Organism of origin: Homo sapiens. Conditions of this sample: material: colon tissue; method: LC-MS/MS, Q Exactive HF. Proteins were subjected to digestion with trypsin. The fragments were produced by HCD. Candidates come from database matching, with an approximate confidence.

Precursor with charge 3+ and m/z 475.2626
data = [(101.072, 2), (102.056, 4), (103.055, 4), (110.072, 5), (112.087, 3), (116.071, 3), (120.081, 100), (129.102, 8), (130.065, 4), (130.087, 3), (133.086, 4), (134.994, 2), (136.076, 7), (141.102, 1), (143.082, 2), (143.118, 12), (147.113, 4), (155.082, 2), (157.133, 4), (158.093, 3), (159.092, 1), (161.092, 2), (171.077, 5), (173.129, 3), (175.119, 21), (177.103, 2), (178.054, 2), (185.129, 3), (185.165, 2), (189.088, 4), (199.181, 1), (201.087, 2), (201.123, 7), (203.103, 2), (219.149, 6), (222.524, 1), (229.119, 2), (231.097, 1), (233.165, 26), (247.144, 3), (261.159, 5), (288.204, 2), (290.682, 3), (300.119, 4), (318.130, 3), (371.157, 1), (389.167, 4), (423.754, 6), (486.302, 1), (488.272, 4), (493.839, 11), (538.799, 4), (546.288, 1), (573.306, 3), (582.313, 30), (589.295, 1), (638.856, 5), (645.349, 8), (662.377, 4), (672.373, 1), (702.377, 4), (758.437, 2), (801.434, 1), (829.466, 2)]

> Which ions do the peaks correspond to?
175.119	y1 +R
662.377	y5
423.754	y7^2 +AI
488.272	y8^2 +E
538.799	y9^2 +T
582.313	y10^2 +S
638.856	y11^2 +L
261.159	b2 +FL
158.093	y1-17
645.349	y5-17
758.437	y6-17
829.466	y7-17
573.306	y10-18^2
233.165	a2
157.133	internal AI-28
161.092	internal ST-28
171.077	internal ST-18
173.129	internal LS-28
185.129	internal AI
189.088	internal ST
201.087	internal EA
201.123	internal LS
203.103	internal TE-28
231.097	internal TE
300.119	internal STE-18
318.130	internal STE
389.167	internal STEA
102.056	immonium E
112.087	immonium R-17
120.081	immonium F

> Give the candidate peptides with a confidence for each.
- FLSTEAISIMRR (0.99)

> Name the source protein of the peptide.
Serine/threonine-protein kinase N2 (PKN2, Q16513), residues 879 to 890.

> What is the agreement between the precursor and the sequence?
The calculated value is m/z 475.2624, and the resulting error is +0.5 ppm.